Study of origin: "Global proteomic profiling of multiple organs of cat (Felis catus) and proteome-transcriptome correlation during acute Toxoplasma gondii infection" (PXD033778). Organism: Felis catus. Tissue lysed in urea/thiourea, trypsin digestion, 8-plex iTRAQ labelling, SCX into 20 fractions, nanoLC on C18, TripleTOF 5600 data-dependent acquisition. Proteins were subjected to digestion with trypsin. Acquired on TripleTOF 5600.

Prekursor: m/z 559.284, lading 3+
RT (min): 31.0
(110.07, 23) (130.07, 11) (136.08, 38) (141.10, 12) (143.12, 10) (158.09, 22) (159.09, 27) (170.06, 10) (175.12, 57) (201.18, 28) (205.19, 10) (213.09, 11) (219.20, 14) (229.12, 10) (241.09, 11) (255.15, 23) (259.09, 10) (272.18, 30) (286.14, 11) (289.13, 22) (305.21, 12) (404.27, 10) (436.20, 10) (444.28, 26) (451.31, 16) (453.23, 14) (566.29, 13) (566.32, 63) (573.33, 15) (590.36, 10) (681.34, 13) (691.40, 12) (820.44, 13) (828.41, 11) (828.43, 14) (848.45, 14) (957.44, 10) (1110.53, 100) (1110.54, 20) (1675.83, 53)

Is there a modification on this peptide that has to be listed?
Yes, it carries an iTRAQ 8-plex tag on the N-terminus.

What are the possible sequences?
[iTRAQ8plex]-REEEFDLFMR 0.99

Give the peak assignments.
175.12 [y1]; 453.23 [y3]; 566.32 [y4]; 681.34 [y5]; 828.41 [y6]; 957.44 [y7]; 590.36 [b2]; 848.45 [b4]; 1110.54 [b6]; 158.09 [y1-NH3]; 289.13 [y2-NH3]; 436.20 [y3-NH3]; 573.33 [b2-NH3]; 691.40 [a3]; 305.21 [cleaved tag]

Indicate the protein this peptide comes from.
SWI/SNF related, matrix associated, actin dependent regulator of chromatin, subfamily a, member 2 (SMARCA2, A0ABI7WVJ7), residues 1230 to 1239.

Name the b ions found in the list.
b2, b4 and b6.